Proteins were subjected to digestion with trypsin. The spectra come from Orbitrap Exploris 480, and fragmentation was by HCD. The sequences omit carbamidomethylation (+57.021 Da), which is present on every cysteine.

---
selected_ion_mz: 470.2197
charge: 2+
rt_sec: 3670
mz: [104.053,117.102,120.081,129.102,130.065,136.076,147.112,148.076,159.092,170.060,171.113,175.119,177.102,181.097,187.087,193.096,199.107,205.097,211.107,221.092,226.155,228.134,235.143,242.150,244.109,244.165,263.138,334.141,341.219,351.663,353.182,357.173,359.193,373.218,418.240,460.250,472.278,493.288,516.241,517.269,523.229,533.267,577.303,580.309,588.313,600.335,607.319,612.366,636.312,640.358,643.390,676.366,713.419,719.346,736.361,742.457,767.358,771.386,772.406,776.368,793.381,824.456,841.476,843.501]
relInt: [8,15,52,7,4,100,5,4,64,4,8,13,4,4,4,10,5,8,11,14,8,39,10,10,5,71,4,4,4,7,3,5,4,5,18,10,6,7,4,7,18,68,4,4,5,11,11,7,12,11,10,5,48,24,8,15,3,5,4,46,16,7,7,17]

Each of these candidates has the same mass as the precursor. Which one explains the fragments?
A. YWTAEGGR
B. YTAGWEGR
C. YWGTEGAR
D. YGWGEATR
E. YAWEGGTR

Best fit: D

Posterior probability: 0.95
What each peak is: y1 175.119; y5 533.267; y6 719.346; y7 776.368; b2 221.092; y5-NH3 516.241; y6-NH3++ 351.663; a2 193.096; Imm-Y 136.076; Imm-W 159.092
Probable second peptide in the scan: FGEFSPTR/2 at m/z 470.73, with b2 205.097; b3 334.141; y3 373.218; y4 460.250; y5 607.319; y6 736.361; y7 793.381